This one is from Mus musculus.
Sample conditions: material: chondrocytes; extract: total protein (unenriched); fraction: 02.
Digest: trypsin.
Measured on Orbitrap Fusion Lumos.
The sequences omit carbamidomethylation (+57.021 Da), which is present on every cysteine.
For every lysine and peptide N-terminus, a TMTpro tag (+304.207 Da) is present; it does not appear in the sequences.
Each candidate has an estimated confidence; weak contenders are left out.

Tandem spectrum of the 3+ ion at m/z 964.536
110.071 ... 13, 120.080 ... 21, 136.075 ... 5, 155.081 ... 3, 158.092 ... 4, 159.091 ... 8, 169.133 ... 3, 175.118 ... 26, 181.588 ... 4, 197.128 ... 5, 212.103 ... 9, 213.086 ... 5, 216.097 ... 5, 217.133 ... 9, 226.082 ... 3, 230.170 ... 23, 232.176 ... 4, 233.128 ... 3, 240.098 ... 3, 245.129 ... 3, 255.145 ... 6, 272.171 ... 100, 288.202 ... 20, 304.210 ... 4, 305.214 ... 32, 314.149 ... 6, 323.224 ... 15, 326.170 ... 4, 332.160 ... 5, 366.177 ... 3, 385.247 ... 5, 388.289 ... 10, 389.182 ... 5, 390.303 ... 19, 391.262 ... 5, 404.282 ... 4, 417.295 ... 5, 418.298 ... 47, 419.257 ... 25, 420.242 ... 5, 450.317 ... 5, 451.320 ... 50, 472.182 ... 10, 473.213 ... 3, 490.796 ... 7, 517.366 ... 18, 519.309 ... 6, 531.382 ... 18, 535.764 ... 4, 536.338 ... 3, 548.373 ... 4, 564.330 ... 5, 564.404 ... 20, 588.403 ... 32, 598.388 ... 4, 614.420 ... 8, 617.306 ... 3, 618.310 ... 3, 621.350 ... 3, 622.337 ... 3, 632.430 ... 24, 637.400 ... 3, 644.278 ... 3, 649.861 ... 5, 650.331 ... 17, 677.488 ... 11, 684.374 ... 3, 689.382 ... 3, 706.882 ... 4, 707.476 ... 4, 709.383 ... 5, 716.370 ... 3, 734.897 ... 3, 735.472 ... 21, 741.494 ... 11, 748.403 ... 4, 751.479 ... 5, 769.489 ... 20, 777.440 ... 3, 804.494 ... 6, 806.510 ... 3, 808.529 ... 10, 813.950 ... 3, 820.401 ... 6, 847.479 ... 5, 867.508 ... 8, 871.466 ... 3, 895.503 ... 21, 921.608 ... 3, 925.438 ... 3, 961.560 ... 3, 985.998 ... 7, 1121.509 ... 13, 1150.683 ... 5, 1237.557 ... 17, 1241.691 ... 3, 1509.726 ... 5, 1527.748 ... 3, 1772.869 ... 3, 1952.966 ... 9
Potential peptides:
1) IITHPNFNGNTLDNDIMLIK [almost certain, 99%]
Share of listed intensity explained: 39%
Bonds covered: 16 of 19
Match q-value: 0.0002
Protein match: Trypsin (P00761)
Location: 78-97
Precursor neutral mass: 2890.586 Da
Order not fixed by the main ion series: P5-N6, T11-L12, N14-D15
Matched peaks:
451.320	y_1
418.298	b_1
305.214	whole tag
632.430	b_3
120.080	immonium F
769.489	b_4
564.404	y_2
390.303	a_1
531.382	b_2
110.071	immonium H
677.488	y_3
741.494	a_4
808.529	y_4
1952.966	b_15-H2O
614.420	b_3-H2O
985.998	b_15²⁺
490.796	b_6²⁺
564.330	b_7²⁺
385.247	b_4²⁺
751.479	b_4-H2O
649.861	b_9²⁺
1150.683	y_7
748.403	b_11-H2O²⁺
706.882	b_10²⁺
621.350	b_8²⁺
473.213	internal-PNFN
644.278	internal-PNFNGN
871.466	b_13²⁺
921.608	y_5
813.950	b_12²⁺
1241.691	b_8